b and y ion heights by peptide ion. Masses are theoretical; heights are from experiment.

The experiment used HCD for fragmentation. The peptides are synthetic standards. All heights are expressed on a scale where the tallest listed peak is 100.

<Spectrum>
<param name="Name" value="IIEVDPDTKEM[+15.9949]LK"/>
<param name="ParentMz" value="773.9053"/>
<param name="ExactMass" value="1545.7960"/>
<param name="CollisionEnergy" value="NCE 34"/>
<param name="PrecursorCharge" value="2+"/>
<peak_list>
<peak MZ="227.175" intensity="100" label="b2"/>
<peak MZ="977.497" intensity="76" label="y8"/>
<peak MZ="356.218" intensity="70" label="b3"/>
<peak MZ="489.252" intensity="41" label="y8^2+"/>
<peak MZ="1092.524" intensity="27" label="y9"/>
<peak MZ="765.417" intensity="21" label="y6"/>
<peak MZ="1320.635" intensity="17" label="y11"/>
<peak MZ="1191.593" intensity="13" label="y10"/>
<peak MZ="407.232" intensity="12" label="y3"/>
<peak MZ="546.766" intensity="12" label="y9^2+"/>
<peak MZ="536.275" intensity="11" label="y4"/>
<peak MZ="260.197" intensity="7" label="y2"/>
<peak MZ="660.821" intensity="7" label="y11^2+"/>
<peak MZ="880.444" intensity="7" label="y7"/>
<peak MZ="147.113" intensity="6" label="y1"/>
<peak MZ="570.313" intensity="6" label="b5"/>
<peak MZ="664.370" intensity="6" label="y5"/>
<peak MZ="383.212" intensity="5" label="y6^2+"/>
</peak_list>
</Spectrum>

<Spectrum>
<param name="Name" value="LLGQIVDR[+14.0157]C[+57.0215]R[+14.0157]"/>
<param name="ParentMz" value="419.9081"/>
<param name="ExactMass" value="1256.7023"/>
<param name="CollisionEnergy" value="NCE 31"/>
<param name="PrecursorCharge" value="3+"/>
<peak_list>
<peak MZ="516.274" intensity="100" label="y8^2+"/>
<peak MZ="572.816" intensity="43" label="y9^2+"/>
<peak MZ="260.145" intensity="18" label="y3^2+"/>
<peak MZ="423.734" intensity="5" label="y6^2+"/>
<peak MZ="227.175" intensity="4" label="b2"/>
<peak MZ="189.135" intensity="3" label="y1"/>
<peak MZ="487.764" intensity="3" label="y7^2+"/>
<peak MZ="349.165" intensity="2" label="y2"/>
<peak MZ="367.192" intensity="2" label="y5^2+"/>
<peak MZ="519.282" intensity="1" label="y3"/>
</peak_list>
</Spectrum>

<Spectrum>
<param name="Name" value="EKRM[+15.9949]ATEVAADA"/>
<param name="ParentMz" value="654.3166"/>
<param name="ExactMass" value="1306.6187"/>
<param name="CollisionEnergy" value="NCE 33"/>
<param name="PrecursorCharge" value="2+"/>
<peak_list>
<peak MZ="205.082" intensity="100" label="y2"/>
<peak MZ="516.761" intensity="97" label="b9^2+"/>
<peak MZ="609.793" intensity="94" label="b11^2+"/>
<peak MZ="481.242" intensity="74" label="b8^2+"/>
<peak MZ="552.279" intensity="48" label="b10^2+"/>
<peak MZ="431.708" intensity="43" label="b7^2+"/>
<peak MZ="862.409" intensity="42" label="b7"/>
<peak MZ="961.477" intensity="35" label="b8"/>
<peak MZ="1032.514" intensity="31" label="b9"/>
<peak MZ="276.119" intensity="24" label="y3"/>
<peak MZ="347.156" intensity="17" label="y4"/>
<peak MZ="1103.551" intensity="16" label="b10"/>
<peak MZ="632.318" intensity="9" label="b5"/>
<peak MZ="733.366" intensity="8" label="b6"/>
<peak MZ="446.225" intensity="6" label="y5"/>
<peak MZ="367.187" intensity="5" label="b6^2+"/>
<peak MZ="414.246" intensity="5" label="b3"/>
<peak MZ="561.281" intensity="4" label="b4"/>
<peak MZ="589.795" intensity="2" label="y11^2+"/>
<peak MZ="1050.488" intensity="2" label="y10"/>
</peak_list>
</Spectrum>

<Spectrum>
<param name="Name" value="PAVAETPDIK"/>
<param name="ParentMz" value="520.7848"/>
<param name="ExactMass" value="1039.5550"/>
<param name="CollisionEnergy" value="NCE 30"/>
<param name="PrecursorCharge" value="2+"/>
<peak_list>
<peak MZ="169.097" intensity="100" label="b2"/>
<peak MZ="872.472" intensity="77" label="y8"/>
<peak MZ="773.404" intensity="76" label="y7"/>
<peak MZ="260.197" intensity="57" label="y2"/>
<peak MZ="943.509" intensity="44" label="y9"/>
<peak MZ="268.166" intensity="42" label="b3"/>
<peak MZ="147.113" intensity="32" label="y1"/>
<peak MZ="472.277" intensity="27" label="y4"/>
<peak MZ="702.367" intensity="23" label="y6"/>
<peak MZ="573.324" intensity="19" label="y5"/>
<peak MZ="781.373" intensity="18" label="b8"/>
<peak MZ="339.203" intensity="13" label="b4"/>
<peak MZ="569.293" intensity="11" label="b6"/>
<peak MZ="468.245" intensity="10" label="b5"/>
<peak MZ="894.457" intensity="3" label="b9"/>
<peak MZ="436.740" intensity="2" label="y8^2+"/>
</peak_list>
</Spectrum>